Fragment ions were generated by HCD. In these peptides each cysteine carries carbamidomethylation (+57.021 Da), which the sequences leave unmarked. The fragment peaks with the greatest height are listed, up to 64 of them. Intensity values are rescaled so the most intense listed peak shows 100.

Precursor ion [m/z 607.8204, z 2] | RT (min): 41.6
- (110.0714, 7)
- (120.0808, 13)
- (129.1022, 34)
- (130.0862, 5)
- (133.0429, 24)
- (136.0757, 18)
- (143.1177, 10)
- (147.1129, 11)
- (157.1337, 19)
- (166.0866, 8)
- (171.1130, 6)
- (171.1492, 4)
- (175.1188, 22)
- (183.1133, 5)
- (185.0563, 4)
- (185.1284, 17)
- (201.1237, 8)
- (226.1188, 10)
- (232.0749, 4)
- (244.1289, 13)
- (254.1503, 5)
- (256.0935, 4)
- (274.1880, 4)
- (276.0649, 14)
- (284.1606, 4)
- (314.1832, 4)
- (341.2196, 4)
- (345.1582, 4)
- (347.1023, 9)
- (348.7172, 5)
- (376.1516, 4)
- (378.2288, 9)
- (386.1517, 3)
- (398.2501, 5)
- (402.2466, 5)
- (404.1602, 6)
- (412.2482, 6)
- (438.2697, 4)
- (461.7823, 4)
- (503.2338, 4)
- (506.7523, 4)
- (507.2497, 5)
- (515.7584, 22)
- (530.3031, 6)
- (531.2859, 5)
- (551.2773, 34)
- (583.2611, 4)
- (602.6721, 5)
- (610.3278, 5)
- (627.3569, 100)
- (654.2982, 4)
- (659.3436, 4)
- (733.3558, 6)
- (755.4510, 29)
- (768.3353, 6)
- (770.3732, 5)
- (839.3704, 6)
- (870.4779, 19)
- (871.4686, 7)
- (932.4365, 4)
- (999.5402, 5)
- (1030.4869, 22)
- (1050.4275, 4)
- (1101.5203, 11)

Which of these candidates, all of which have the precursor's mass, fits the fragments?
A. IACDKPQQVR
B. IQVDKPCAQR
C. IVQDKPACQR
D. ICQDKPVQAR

Candidate A.

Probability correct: 99%
What each peak is:
175.1188 → y1
274.1880 → y2
402.2466 → y3
530.3031 → y4
627.3569 → y5
314.1832 → y5^2+
755.4510 → y6
378.2288 → y6^2+
870.4779 → y7
515.7584 → y8^2+
551.2773 → y9^2+
185.1284 → b2
345.1582 → b3
610.3278 → y5-NH3
506.7523 → y8-H2O^2+
507.2497 → y8-NH3^2+
157.1337 → a2
226.1188 → int. PQ
232.0749 → int. AC
244.1289 → int. DK
276.0649 → int. CD
347.1023 → int. ACD
404.1602 → int. CDK
133.0429 → C(cam) immonium